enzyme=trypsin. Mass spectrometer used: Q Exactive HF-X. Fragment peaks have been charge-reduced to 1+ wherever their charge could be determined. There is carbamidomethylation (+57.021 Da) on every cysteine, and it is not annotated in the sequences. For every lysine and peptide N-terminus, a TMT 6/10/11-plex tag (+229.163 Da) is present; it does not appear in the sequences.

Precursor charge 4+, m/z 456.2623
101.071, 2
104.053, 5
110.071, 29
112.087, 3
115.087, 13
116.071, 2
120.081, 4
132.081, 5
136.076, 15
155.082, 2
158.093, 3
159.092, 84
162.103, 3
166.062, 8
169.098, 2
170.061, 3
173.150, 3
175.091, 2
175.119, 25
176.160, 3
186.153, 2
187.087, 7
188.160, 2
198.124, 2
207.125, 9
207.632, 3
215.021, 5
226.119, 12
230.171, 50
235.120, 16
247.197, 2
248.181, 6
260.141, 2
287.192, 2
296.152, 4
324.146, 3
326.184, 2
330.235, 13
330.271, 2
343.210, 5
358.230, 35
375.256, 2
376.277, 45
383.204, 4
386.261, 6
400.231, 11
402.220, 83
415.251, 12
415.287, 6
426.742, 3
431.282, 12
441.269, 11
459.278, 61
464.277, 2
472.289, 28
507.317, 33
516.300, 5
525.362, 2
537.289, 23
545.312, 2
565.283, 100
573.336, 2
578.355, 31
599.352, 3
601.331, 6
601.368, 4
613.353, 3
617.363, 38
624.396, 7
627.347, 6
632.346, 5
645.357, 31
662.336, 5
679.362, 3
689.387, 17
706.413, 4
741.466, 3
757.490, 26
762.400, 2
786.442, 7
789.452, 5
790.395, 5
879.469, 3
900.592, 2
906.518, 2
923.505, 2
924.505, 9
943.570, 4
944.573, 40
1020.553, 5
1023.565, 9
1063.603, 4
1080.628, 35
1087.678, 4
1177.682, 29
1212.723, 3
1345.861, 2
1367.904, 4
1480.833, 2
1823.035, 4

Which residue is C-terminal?
Arginine (R).

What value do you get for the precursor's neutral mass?
A neutral mass of 1821.020 Da follows from (m/z − 1.00728) × 4.

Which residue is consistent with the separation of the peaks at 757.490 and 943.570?
Subtraction gives 186.080, which matches the residue mass of tryptophan (W) (186.079).

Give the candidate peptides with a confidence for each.
QTWPHWKGPAR (confidence 99%)

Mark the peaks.
- 101.071: immonium Q
- 110.071: immonium H
- 112.087: immonium R-NH3
- 155.082: internal GP
- 158.093: y1-NH3
- 159.092: immonium W
- 169.098: internal PA
- 175.119: y1
- 207.125: internal PH-CO
- 226.119: internal GPA
- 230.171: whole tag
- 235.120: internal PH
- 296.152: internal HW-CO
- 324.146: internal HW
- 326.184: y3-NH3
- 330.235: a1
- 343.210: y3
- 358.230: b1
- 383.204: y4-NH3
- 400.231: y4
- 415.287: internal KG
- 431.282: a2
- 441.269: b2-H2O
- 459.278: b2
- 472.289: y6++
- 601.368: internal WKG
- 617.363: a3
- 627.347: b3-H2O
- 645.357: b3
- 757.490: y5
- 879.469: b5
- 943.570: y6
- 1063.603: y7-NH3
- 1080.628: y7
- 1177.682: y8

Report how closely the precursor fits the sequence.
-0.2 ppm, based on a calculated m/z of 456.2624.